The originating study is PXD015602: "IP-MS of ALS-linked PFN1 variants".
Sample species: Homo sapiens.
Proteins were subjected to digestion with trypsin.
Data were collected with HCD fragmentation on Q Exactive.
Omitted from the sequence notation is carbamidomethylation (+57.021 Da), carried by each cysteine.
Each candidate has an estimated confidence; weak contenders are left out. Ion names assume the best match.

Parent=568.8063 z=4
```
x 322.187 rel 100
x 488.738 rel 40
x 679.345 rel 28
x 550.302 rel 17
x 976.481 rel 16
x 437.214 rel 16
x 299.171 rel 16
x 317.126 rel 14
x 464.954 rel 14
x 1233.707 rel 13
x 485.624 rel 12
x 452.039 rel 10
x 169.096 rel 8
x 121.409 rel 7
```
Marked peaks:
322.187  y2
437.214  y3
550.302  y4
679.345  y5
976.481  y8
488.738  y8(2+)
317.126  b3
169.096  internal-PA
299.171  internal-INA
Match: VGCLQLINALITPAEELDFR (confidence 90%)
PTMs: only the fixed ones | Calculated monoisotopic mass: 2271.1933 Da | Error: +1.2 ppm | Share of listed intensity explained: 82% | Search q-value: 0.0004 | Protein: Protein diaphanous homolog 1 (DIAPH1, O60610) | Position in protein: 312-331 | Observed mass: 2271.196 Da | Residues whose order the peaks leave open: V1-C3, L4-T12, P13-E15, F19-R20